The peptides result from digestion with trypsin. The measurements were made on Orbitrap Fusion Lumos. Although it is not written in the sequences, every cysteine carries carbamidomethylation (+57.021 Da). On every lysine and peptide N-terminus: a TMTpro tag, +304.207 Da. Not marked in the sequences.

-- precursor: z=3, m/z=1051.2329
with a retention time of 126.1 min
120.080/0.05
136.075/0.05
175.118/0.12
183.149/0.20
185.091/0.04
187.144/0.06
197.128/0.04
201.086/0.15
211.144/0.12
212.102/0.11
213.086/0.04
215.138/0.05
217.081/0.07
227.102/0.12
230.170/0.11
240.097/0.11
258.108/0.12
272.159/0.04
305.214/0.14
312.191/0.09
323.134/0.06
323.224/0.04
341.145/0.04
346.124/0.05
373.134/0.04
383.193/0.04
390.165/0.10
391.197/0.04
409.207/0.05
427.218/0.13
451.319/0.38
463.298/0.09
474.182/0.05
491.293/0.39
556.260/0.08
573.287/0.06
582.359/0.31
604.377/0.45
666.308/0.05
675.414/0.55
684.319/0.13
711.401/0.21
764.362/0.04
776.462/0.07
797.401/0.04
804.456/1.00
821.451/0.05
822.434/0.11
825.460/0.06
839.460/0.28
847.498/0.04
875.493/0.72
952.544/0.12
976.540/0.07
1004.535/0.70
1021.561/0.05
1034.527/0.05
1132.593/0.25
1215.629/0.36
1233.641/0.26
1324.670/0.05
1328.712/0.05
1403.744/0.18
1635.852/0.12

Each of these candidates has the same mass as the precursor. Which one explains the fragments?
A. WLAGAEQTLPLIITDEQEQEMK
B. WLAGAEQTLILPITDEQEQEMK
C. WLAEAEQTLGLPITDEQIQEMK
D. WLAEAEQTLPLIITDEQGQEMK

Choice C (WLAEAEQTLGLPITDEQIQEMK). Ion types: b and y; matched: 7 for A, 7 for B, 16 for C and 12 for D.

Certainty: very strong
Peak identities:
- int LP-CO, 183.149
- int TL-CO, 187.144
- int TL-H2O, 197.128
- int AE, 201.086
- int LP, 211.144
- int TL, 215.138
- int TD, 217.081
- int EQ-H2O, 240.097
- int EQ, 258.108
- int TLG, 272.159
- cleaved tag, 305.214
- int PIT, 312.191
- int TDE, 346.124
- int DEQ, 373.134
- int PITD, 427.218
- y1, 451.319
- a1, 463.298
- int TDEQ, 474.182
- b1, 491.293
- int PITDE, 556.260
- y2, 582.359
- b2, 604.377
- b3, 675.414
- int PITDEQ, 684.319
- y3, 711.401
- a4, 776.462
- b4, 804.456
- y4-H2O, 821.451
- y4-NH3, 822.434
- y4, 839.460
- a5, 847.498
- b5, 875.493
- y5, 952.544
- a6, 976.540
- b6, 1004.535
- b7, 1132.593
- b8-H2O, 1215.629
- b8, 1233.641
- y8, 1324.670
- b9-H2O, 1328.712
- b10, 1403.744
- y11, 1635.852